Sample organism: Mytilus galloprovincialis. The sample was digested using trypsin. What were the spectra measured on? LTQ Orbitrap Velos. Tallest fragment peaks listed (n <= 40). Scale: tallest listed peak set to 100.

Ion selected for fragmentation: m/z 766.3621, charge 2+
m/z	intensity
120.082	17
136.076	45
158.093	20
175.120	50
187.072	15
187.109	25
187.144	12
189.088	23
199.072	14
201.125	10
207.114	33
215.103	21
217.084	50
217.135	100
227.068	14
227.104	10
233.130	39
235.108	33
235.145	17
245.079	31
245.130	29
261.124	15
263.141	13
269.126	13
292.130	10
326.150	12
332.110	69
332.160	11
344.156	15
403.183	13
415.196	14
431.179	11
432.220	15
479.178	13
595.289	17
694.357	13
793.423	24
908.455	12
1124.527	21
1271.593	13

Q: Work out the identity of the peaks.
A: 175.120 is y_1 +R, 432.220 is y_4 +AGE, 595.289 is y_5 +Y, 694.357 is y_6 +V, 793.423 is y_7 +V, 908.455 is y_8 +D, 1124.527 is y_10 +SE, 1271.593 is y_11 +F, 261.124 is b_2 +YP, 158.093 is y_1-NH3, 344.156 is y_3-NH3, 415.196 is y_4-NH3, 233.130 is a_2, 292.130 is int YAG, 332.110 is int SED, 332.160 is int PFS, 431.179 is int SEDV, 479.178 is int FSED, 120.082 is F immonium, 136.076 is Y immonium

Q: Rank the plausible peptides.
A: YPFSEDVVYAGER - high, 99%

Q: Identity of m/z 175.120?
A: You are looking at y_1 at m/z 175.120, which corresponds to the last residue (R), charge 1+.

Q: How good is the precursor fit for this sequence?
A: The computed m/z is 766.3568; the error is therefore +6.9 ppm.

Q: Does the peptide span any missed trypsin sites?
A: No, none.